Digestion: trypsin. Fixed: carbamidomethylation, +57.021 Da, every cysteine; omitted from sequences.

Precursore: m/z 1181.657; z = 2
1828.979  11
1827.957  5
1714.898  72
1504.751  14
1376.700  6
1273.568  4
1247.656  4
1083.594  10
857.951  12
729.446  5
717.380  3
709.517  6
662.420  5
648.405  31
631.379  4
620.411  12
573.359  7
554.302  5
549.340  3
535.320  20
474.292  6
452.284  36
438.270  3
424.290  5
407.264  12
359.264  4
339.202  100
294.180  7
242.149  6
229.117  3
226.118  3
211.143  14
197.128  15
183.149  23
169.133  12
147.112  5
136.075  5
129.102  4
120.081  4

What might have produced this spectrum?
PVPIQLPIGAEENFQGVVDLVK - very high, 99%

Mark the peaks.
147.11 [y1]; 359.26 [y3]; 474.29 [y4]; 573.36 [y5]; 729.45 [y7]; 1247.66 [y11]; 1376.70 [y12]; 1504.75 [y14]; 1714.90 [y16]; 857.95 [y16(2+)]; 1083.59 [y20(2+)]; 197.13 [b2]; 294.18 [b3]; 407.26 [b4]; 535.32 [b5]; 648.41 [b6]; 129.10 [y1-H2O]; 631.38 [b6-NH3]; 169.13 [a2]; 620.41 [a6]; 183.15 [int PI-CO]; 211.14 [int PI]; 229.12 [int DL]; 242.15 [int IQ]; 339.20 [int PIQ]; 438.27 [int VPIQ]; 452.28 [int PIQL]; 549.34 [int PIQLP]; 662.42 [int PIQLPI]; 120.08 [Imm-F]

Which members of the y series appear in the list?
y1, y3, y4, y5, y7, y11, y12, y14, y16 and y20.

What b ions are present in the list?
b2, b3, b4, b5 and b6.

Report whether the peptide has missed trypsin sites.
It has none.